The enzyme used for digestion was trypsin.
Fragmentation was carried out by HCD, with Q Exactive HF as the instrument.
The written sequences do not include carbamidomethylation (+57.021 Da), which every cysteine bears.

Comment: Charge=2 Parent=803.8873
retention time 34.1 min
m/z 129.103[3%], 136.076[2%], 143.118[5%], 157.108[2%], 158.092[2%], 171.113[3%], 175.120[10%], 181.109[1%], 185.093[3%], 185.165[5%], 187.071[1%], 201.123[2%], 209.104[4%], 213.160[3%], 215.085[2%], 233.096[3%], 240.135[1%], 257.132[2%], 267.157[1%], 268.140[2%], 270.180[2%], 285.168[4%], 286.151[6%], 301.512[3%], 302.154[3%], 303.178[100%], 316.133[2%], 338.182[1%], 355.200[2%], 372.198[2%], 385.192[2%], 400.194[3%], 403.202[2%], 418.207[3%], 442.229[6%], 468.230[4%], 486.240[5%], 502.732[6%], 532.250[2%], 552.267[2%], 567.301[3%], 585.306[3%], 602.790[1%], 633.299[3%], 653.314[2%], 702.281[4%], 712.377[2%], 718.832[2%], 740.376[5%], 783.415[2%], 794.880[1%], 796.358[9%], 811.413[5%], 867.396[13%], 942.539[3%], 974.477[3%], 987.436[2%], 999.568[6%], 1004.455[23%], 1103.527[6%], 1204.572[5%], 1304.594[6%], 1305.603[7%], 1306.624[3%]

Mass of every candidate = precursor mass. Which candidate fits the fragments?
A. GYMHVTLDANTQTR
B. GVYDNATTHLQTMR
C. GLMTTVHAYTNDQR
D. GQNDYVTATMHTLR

C (GLMTTVHAYTNDQR).

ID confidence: 99%
Assignments: 136.076 = Imm-Y, 143.118 = a2, 157.108 = y1-H2O, 158.092 = y1-NH3, 171.113 = b2, 175.120 = y1, 181.109 = int(HA-CO), 201.123 = int(TV), 209.104 = int(HA), 215.085 = int(MT-H2O), 233.096 = int(MT), 285.168 = y2-H2O, 286.151 = y2-NH3, 302.154 = b3, 303.178 = y2, 338.182 = int(TVH), 385.192 = b4-H2O, 400.194 = y3-H2O, 403.202 = b4, 418.207 = y3, 486.240 = b5-H2O, 502.732 = y8(2+), 532.250 = y4, 552.267 = y9(2+), 585.306 = b6-H2O, 602.790 = y10(2+), 633.299 = y5, 653.314 = y11(2+), 712.377 = a7, 718.832 = y12(2+), 740.376 = b7, 783.415 = a8, 794.880 = precursor-H2O(2+), 796.358 = y6, 811.413 = b8, 867.396 = y7, 974.477 = b9, 987.436 = y8-NH3, 1004.455 = y8, 1103.527 = y9, 1204.572 = y10, 1304.594 = b12, 1305.603 = b12 13C